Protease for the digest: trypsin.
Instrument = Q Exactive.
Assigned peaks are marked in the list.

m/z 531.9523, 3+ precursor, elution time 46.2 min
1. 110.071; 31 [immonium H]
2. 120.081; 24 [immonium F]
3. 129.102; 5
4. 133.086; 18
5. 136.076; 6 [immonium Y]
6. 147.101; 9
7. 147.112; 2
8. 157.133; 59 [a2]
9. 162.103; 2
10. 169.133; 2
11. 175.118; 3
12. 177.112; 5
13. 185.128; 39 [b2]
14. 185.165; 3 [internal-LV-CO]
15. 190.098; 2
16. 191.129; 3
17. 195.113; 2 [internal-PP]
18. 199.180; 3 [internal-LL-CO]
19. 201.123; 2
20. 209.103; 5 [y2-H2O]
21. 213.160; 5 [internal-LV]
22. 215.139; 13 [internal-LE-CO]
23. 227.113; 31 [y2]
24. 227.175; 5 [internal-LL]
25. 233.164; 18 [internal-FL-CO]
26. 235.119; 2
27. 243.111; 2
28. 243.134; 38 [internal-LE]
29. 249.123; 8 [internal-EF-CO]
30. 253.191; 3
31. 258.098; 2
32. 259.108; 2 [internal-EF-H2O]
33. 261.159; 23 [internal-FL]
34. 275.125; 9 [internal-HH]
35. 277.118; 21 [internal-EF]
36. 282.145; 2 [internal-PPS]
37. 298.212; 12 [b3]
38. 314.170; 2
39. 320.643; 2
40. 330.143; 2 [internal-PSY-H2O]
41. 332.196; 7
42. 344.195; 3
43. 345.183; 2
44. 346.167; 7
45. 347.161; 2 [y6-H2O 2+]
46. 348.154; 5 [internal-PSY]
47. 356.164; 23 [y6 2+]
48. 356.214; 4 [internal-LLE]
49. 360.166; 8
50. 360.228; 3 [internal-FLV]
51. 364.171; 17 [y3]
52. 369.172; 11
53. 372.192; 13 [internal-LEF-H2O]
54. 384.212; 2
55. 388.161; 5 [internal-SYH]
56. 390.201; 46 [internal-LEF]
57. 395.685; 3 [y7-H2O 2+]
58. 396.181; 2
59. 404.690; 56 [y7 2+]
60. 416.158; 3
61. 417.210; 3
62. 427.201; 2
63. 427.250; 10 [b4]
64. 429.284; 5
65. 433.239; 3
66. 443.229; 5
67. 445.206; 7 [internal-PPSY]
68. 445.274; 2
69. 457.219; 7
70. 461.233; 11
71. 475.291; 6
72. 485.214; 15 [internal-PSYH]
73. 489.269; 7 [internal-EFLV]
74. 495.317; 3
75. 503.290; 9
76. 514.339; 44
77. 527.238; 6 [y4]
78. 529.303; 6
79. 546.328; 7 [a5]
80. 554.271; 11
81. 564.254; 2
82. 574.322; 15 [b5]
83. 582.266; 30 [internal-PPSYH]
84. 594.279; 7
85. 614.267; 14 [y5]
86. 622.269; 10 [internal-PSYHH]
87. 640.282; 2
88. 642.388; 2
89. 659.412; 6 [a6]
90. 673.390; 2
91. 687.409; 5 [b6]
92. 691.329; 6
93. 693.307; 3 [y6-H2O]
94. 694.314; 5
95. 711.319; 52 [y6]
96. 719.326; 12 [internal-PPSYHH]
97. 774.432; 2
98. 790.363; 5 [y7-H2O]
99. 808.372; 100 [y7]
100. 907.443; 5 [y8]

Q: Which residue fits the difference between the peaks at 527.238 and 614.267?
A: Taking the difference yields 87.029, in agreement with serine (S), residue mass 87.032.

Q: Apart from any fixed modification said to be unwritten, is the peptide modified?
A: None.

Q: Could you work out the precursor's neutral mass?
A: First m/z − 1.00728, then × 3: 1592.835 Da.

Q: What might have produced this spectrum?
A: {"ALLEFLVPPSYHHA": "99%"}

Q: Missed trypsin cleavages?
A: No.

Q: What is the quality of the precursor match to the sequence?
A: theoretical_mz=531.9523; error=0.0 ppm.